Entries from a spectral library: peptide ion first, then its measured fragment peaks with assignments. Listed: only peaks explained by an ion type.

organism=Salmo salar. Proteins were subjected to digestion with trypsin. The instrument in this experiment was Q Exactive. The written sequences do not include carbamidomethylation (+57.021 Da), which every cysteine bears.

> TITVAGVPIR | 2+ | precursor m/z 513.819
187.144:999 (a2)
215.139:288 (b2)
298.176:216 (b3-H2O)
316.186:122 (b3)
368.229:313 (y3-NH3)
385.256:167 (y3)
541.345:469 (y5)
612.382:869 (y6)
711.450:333 (y7)
812.498:958 (y8)
Match confidence: 99%

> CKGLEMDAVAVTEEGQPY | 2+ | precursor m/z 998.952
182.081:38 (y1)
279.133:999 (y2)
360.140:98 (int. TEE)
459.236:27 (b4)
588.272:33 (b5)
722.305:27 (y6)
834.339:29 (b7)
905.396:36 (b8)
1004.448:115 (b9)
1075.487:44 (b10)
1174.566:86 (b11)
Match confidence: 99%

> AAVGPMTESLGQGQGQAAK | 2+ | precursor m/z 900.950
242.150:233 (b3)
289.187:205 (y3)
299.172:277 (b4)
474.266:385 (y5)
659.348:531 (y7)
770.373:78 (y8-NH3)
827.396:59 (y9-NH3)
844.428:999 (y9)
957.512:360 (y10)
1026.533:260 (y11-H2O)
1044.545:638 (y11)
1155.578:81 (y12-H2O)
1156.571:92 (y12-NH3)
1173.578:324 (y12)
1274.635:393 (y13)
1405.670:189 (y14)
Match confidence: 99%